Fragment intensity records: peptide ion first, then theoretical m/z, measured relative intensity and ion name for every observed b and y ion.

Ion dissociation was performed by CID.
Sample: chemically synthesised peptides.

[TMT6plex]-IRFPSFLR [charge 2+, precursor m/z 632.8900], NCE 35
* (288.203, 35) (y2)
* (343.254, 259) (b1)
* (372.242, 12) (b4^2)
* (415.758, 71) (b5^2)
* (435.271, 71) (y3)
* (461.767, 94) (y7^2)
* (489.292, 364) (b6^2)
* (499.355, 353) (b2)
* (522.303, 35) (y4)
* (545.834, 646) (b7^2)
* (646.424, 94) (b3)
* (743.477, 24) (b4)
* (766.425, 505) (y6)
* (830.509, 82) (b5)
* (922.526, 71) (y7)
* (977.577, 165) (b6)
* (1090.661, 999) (b7)

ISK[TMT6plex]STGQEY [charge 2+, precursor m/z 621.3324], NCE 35
* (182.081, 30) (y1)
* (201.123, 10) (b2)
* (311.124, 120) (y2)
* (373.734, 40) (b5^2)
* (402.245, 20) (b6^2)
* (439.182, 100) (y3)
* (466.274, 270) (b7^2)
* (496.204, 130) (y4)
* (521.274, 539) (y7^2)
* (530.795, 999) (b8^2)
* (558.381, 410) (b3)
* (564.790, 140) (y8^2)
* (597.251, 200) (y5)
* (645.413, 250) (b4)
* (684.284, 190) (y6)
* (746.461, 390) (b5)
* (803.482, 200) (b6)
* (931.541, 639) (b7)
* (1041.541, 50) (y7)
* (1060.584, 20) (b8)

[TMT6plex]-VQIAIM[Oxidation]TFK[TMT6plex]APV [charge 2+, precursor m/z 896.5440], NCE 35
* (329.239, 30) (b1)
* (457.297, 130) (b2)
* (570.381, 120) (b3)
* (641.418, 100) (b4)
* (643.434, 60) (y4)
* (732.428, 20) (y11^2)
* (754.502, 509) (b5)
* (789.478, 999) (b10^2)
* (790.502, 60) (y5)
* (838.005, 50) (b11^2)
* (901.538, 10) (b6)
* (1002.586, 20) (b7)
* (1038.586, 70) (y7)
* (1149.654, 30) (b8)
* (1151.670, 60) (y8)
* (1222.707, 90) (y9)
* (1335.791, 60) (y10)
* (1463.849, 20) (y11)
* (1577.949, 20) (b10)

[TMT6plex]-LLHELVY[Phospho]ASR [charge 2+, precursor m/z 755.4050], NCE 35
* (262.151, 50) (y2)
* (333.188, 60) (y3)
* (338.147, 10) (y5^2)
* (343.254, 759) (b1)
* (394.689, 40) (y6^2)
* (418.266, 140) (b5^2)
* (456.338, 799) (b2)
* (459.210, 20) (y7^2)
* (467.800, 130) (b6^2)
* (527.740, 80) (y8^2)
* (576.218, 390) (y4)
* (584.282, 120) (y9^2)
* (589.315, 110) (b7^2)
* (593.397, 480) (b3)
* (624.833, 190) (b8^2)
* (668.349, 170) (b9^2)
* (675.286, 280) (y5)
* (722.440, 999) (b4)
* (788.370, 739) (y6)
* (835.524, 370) (b5)
* (917.413, 230) (y7)
* (934.592, 350) (b6)
* (1054.472, 919) (y8)
* (1167.556, 509) (y9)
* (1177.622, 150) (b7)
* (1248.659, 100) (b8)
* (1335.691, 110) (b9)

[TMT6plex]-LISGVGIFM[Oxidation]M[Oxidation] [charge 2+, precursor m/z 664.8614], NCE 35
* (313.089, 240) (y2)
* (343.254, 30) (b1)
* (456.338, 190) (b2)
* (460.157, 699) (y3)
* (543.370, 100) (b3)
* (573.241, 80) (y4)
* (600.392, 40) (b4)
* (630.263, 380) (y5)
* (699.460, 440) (b5)
* (729.331, 40) (y6)
* (756.482, 70) (b6)
* (786.352, 100) (y7)
* (869.566, 999) (b7)
* (873.384, 210) (y8)
* (986.469, 30) (y9)
* (1016.634, 519) (b8)
* (1163.670, 220) (b9)

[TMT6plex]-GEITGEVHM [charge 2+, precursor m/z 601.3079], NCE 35
* (287.192, 230) (b1)
* (386.186, 120) (y3)
* (416.234, 30) (b2)
* (458.216, 20) (y8^2)
* (515.228, 10) (y4)
* (526.782, 849) (b8^2)
* (529.318, 40) (b3)
* (572.250, 30) (y5)
* (630.366, 40) (b4)
* (673.297, 20) (y6)
* (687.387, 30) (b5)
* (786.381, 20) (y7)
* (816.430, 500) (b6)
* (915.424, 999) (y8)